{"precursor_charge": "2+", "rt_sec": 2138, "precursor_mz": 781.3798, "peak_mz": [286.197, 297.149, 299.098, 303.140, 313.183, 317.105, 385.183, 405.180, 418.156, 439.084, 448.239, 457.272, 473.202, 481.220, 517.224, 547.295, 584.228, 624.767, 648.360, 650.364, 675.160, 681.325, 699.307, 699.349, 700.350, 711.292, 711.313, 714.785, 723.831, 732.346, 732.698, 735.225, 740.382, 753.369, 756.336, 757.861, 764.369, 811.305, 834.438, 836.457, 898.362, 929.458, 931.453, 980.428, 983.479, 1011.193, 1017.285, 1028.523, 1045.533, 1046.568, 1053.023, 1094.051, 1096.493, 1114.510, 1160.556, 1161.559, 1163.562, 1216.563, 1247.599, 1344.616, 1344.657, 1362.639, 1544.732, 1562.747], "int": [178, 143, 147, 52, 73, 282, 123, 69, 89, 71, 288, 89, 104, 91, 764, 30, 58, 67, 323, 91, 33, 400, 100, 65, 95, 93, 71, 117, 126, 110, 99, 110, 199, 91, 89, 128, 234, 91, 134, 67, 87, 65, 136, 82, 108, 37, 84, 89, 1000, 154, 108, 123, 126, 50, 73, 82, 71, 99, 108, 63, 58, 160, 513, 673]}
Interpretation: VTNSDPNWTVTAEK
Assignment confidence: high, 99%
Molecular formula: C67H104N18O25
Calculated mass: 1560.7420 Da
Precursor error: +1.9 ppm
Share of listed intensity explained: 40%
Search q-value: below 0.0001
Source protein: N-succinylornithine carbamoyltransferase (argF', A0A1M5MEM3)
Protein's organism: Flavobacterium johnsoniae
Measured neutral mass: 1560.745 Da
Peak annotations:
418.156  internal TNSD
448.239  y4
517.224  b5
648.360  y6
681.325  y12 2+
699.349  internal PNWTVT
711.292  b7-NH3
834.438  y7
931.453  y8-NH3
1028.523  y9-NH3
1045.533  y9
1096.493  b10-H2O
1114.510  b10
1160.556  y10
1161.559  y10 13C
1247.599  y11
1344.616  y12-NH3

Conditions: Sample species: Flavobacterium johnsoniae. Conditions of this sample: medium: CYE medium. The protease here was trypsin. What were the spectra measured on? timsTOF Pro.